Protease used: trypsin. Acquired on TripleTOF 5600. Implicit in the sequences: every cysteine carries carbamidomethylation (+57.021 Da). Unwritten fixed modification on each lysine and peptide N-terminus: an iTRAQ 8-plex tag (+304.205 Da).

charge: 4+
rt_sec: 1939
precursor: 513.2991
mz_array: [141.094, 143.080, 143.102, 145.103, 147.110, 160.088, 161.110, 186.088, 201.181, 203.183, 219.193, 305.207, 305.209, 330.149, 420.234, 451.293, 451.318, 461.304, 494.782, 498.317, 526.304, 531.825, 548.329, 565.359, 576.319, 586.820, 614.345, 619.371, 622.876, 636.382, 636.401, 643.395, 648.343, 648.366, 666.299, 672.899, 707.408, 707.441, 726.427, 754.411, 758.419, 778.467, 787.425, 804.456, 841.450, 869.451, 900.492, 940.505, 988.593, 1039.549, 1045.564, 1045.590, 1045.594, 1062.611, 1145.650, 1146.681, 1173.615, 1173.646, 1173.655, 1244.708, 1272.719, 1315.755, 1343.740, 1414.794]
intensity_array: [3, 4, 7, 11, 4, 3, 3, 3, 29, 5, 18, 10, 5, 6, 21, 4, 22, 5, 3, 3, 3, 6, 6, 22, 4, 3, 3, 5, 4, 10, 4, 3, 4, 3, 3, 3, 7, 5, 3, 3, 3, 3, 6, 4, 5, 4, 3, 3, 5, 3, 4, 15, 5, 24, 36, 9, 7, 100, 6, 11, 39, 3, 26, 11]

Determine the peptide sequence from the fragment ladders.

The precursor ion at m/z 513.2991 carries charge 4+, so its neutral mass is 2049.167 Da.

y ladder, read from the C-terminal end, beginning with water plus a proton (19.018):
y1 451.318: +432.300 = K(+304.21)
y2 565.359: +114.041 = N
y3 636.401: +71.042 = A
y4 707.441: +71.040 = A
y5 778.467: +71.026 = A
y ion 1062.611: +284.144 = a gap that could be F + H, or Q + R
From the final y ion to the whole peptide (MH+): 987.56 = a gap of unknown composition

The b series goes from the N-terminus, and its starting value is a proton (1.007):
b1 420.234: +419.227 = D with the terminal +304.21
b3 648.343: +228.109 = a gap that could be D + L/I, or E + V, or M + P
b4 804.456: +156.113 = R
b ion 1045.594: +241.138 = a gap that could be L/I + Q
b ion 1173.655: +128.061 = Q
b ion 1272.719: +99.064 = V
b ion 1343.740: +71.021 = A
b ion 1414.794: +71.054 = A
Beyond the last b ion, up to the whole peptide (MH+, less water): 617.37 = a gap of unknown composition

The complement of y 1062.611 lies 184.11 from b 804.456: a gap that could be A + L/I
The complement of y 1062.611 lies 57.02 from b 1045.594: G

Together the steps give D[228.109 Da]R[184.11 Da]GQVAAANK, with each open stretch written as its mass.

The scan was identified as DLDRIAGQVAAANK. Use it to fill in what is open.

Gap 228.109 -> LD (228.111)
Gap 184.11 -> IA (184.121)
Whole peptide: calculated 2049.179 Da, measured 2049.167.

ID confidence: secure
Marked peaks: y1 451.318, y2 565.359, y3 636.401, y4 707.441, y5 778.467, y8 1062.611, b1 420.234, b3 648.343, b4 804.456, b6^2+ 494.782, b7 1045.594, b8 1173.655, b9 1272.719, b10 1343.740, b11 1414.794, y2-17 548.329, y3-17 619.371, b4-17 787.425, b5-17 900.492, a8 1145.650, a10 1315.755